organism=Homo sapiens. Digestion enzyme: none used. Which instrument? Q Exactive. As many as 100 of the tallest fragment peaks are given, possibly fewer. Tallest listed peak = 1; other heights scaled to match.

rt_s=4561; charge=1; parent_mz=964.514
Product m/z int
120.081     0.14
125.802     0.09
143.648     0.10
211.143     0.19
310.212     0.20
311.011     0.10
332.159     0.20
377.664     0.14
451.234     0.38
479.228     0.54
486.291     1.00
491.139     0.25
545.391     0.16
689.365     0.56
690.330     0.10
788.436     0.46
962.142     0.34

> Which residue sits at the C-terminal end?
A (alanine).

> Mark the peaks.
120.081 → F immonium
211.143 → internal PL
310.212 → internal PLV
332.159 → b3
451.234 → a4
479.228 → b4
486.291 → y5
689.365 → b6
788.436 → b7

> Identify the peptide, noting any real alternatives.
SPFFPLVSA
Probability: 98%

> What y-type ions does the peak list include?
y5.

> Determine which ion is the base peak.
Peak at m/z 486.291, assigned y5: the last 5 residues (PLVSA), charge 1+.

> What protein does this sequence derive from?
Testis-expressed protein 10 (TEX10, Q9NXF1), residues 135 to 143.

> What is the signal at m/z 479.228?
The ion b4 gives the peak at m/z 479.228; it corresponds to the first 4 residues (SPFF), charge 1+.